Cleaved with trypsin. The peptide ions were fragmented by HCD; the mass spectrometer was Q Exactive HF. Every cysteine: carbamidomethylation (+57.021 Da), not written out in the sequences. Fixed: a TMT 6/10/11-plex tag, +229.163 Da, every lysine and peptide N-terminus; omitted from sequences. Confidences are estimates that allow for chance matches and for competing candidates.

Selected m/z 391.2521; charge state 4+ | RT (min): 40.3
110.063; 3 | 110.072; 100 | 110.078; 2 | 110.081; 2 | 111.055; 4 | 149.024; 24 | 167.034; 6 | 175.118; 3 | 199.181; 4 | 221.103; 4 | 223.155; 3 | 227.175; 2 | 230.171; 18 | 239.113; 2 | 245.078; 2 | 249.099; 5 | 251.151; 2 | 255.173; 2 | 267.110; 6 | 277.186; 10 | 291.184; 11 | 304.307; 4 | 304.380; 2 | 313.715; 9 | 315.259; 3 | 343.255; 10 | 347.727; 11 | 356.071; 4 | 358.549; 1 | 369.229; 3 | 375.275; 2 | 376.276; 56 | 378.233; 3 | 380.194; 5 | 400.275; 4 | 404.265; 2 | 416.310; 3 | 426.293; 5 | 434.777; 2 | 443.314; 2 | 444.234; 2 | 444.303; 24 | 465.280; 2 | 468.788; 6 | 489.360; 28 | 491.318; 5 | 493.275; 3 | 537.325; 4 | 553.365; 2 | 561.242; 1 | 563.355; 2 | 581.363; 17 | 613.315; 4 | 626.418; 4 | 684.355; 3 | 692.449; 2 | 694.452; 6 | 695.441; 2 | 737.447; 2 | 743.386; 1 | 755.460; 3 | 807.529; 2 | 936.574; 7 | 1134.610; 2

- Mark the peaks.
  376.276	y1
489.360	y2
626.418	y3
313.715	y3^2
755.460	y4
378.233	y4^2
434.777	y5^2
491.318	y6^2
343.255	b1
444.303	b2
581.363	b3
291.184	b3^2
694.452	b4
347.727	b4^2
807.529	b5
404.265	b5^2
936.574	b6
468.788	b6^2
537.325	b7^2
358.549	b7^3
737.447	y4-18
369.229	y4-18^2
426.293	b2-18
563.355	b3-18
315.259	a1
416.310	a2
553.365	a3
199.181	int LI-28
221.103	int TH-18
223.155	int HL-28
227.175	int LI
239.113	int TH
249.099	int EH-18
251.151	int HL
267.110	int EH
380.194	int IEH
465.280	int THLI
493.275	int HLIE
110.072	imm(H)
230.171	tag ion

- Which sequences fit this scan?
  LTHLIEHLK 0.99

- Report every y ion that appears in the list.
  y1, y2, y3, y4, y5 and y6.

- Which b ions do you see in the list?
  b1, b2, b3, b4, b5, b6 and b7.